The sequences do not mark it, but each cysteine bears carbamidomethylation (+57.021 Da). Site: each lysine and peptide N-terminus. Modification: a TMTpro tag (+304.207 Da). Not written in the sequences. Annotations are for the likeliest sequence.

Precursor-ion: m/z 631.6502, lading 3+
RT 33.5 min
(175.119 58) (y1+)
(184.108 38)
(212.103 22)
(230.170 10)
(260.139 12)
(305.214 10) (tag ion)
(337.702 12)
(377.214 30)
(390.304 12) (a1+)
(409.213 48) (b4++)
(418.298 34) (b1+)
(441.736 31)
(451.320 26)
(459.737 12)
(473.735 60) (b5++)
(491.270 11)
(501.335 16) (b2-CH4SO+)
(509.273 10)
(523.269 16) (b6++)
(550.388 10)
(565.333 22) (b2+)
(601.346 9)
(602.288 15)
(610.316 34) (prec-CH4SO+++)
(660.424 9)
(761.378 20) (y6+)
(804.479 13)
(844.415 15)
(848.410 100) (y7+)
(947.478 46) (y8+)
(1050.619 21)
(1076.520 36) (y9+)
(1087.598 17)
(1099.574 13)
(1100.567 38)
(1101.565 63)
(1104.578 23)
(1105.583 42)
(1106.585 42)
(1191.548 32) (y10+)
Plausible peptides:
1) IM[Oxidation]HDEVSETENIR, 99%
Modifications: oxidation on M2 | Precursor error: +0.9 ppm | Explained intensity: 50% | Cleavages seen: 8 of 12 | Source protein: Ras-specific guanine nucleotide-releasing factor 1 (Rasgrf1, P27671) | Residues: 426-438 | Observed mass: 1891.929 Da | Order taken from the database: E8-I12

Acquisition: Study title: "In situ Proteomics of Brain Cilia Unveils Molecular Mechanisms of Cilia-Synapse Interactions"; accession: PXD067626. The origin of the sample is Mus musculus. The sample: extract: streptavidin-enriched biotinylated proteins; fraction: fraction 2. Proteins were cut into peptides with trypsin. MS2 fragmentation method: HCD.